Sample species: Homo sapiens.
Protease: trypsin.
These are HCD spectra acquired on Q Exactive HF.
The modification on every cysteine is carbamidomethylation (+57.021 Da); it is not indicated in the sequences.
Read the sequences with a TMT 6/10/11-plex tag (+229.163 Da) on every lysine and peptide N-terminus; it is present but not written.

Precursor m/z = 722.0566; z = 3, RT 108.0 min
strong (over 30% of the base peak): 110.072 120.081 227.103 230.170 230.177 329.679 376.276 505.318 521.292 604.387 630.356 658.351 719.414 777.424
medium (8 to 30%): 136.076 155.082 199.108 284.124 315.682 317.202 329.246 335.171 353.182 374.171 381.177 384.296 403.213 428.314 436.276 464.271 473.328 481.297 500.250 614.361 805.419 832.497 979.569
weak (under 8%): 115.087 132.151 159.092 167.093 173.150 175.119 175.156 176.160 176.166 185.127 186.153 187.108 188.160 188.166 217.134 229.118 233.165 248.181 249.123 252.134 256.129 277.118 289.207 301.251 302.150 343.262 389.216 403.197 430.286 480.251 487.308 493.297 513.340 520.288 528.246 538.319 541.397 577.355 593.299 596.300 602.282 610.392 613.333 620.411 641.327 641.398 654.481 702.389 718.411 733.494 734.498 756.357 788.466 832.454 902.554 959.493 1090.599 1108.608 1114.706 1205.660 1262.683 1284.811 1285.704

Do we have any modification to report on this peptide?
Nope.

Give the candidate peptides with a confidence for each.
SFGHFPGPEFLDVEK, 99%

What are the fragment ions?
[(110.07, "immonium H"), (120.08, "immonium F"), (155.08, "int(PG)"), (199.11, "int(PE-CO)"), (227.10, "int(PE)"), (229.12, "int(LD)"), (230.17, "intact tag"), (249.12, "int(EF-CO)"), (252.13, "int(PGP)"), (277.12, "int(EF)"), (284.12, "int(GPE)"), (289.21, "a(1)+"), (302.15, "int(FPG)"), (317.20, "b(1)+"), (329.68, "b(4)++"), (374.17, "int(PEF)"), (376.28, "y(1)+"), (381.18, "int(PGPE)"), (403.21, "b(5)++"), (436.28, "a(2)+"), (464.27, "b(2)+"), (480.25, "b(7)++"), (487.31, "y(2)-H2O+"), (493.30, "a(3)+"), (505.32, "y(2)+"), (521.29, "b(3)+"), (528.25, "int(PGPEF)"), (593.30, "b(9)++"), (602.28, "int(PEFLD)"), (604.39, "y(3)+"), (630.36, "a(4)+"), (641.33, "int(PGPEFL)"), (658.35, "b(4)+"), (702.39, "y(4)-NH3+"), (719.41, "y(4)+"), (777.42, "a(5)+"), (805.42, "b(5)+"), (832.50, "y(5)+"), (959.49, "b(7)+"), (979.57, "y(6)+"), (1090.60, "y(7)-H2O+"), (1108.61, "y(7)+"), (1205.66, "y(8)+"), (1262.68, "y(9)+")]